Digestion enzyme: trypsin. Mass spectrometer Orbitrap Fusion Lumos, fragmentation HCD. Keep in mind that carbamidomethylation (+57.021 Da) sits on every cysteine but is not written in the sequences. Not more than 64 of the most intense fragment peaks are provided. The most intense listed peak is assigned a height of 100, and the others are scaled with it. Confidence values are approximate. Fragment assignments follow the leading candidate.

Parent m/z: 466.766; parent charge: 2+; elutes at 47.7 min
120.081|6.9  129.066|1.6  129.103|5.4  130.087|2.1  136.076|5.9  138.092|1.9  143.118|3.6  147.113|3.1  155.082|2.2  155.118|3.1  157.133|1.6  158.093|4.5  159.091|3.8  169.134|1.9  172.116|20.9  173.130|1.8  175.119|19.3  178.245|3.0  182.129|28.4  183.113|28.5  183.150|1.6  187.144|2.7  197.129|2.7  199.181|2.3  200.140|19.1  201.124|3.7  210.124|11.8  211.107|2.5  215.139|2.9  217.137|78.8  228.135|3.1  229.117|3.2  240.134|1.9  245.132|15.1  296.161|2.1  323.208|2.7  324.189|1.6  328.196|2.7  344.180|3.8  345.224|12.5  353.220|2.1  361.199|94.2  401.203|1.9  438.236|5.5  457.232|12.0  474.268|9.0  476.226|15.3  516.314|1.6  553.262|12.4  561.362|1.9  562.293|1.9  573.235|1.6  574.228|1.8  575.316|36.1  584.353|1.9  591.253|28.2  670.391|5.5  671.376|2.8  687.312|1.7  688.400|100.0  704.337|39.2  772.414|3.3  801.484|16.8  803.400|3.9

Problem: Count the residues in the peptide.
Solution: Residues: 8.

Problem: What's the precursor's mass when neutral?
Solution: By the relation M = (m/z − 1.00728) × 2, M is 931.517 Da.

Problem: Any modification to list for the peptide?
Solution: No, nothing to report.

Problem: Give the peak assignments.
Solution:
158.093 → y1-17
175.119 → y1
187.144 → internal LT-28
197.129 → internal LT-18
215.139 → internal LT
217.137 → a2
245.132 → b2
328.196 → y3-17
344.180 → internal LTE
345.224 → y3
401.203 → internal LTEG
474.268 → y4
575.316 → y5
670.391 → y6-18
671.376 → y6-17
688.400 → y6
801.484 → y7

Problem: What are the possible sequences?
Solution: MILTEGIR (0.99)
Probable co-eluting peptide: QVLDDWR, charge 2, m/z 466.23; its peaks: b2 228.135, y2 361.199, y3 476.226, y4 591.253, y5 704.337, y6 803.400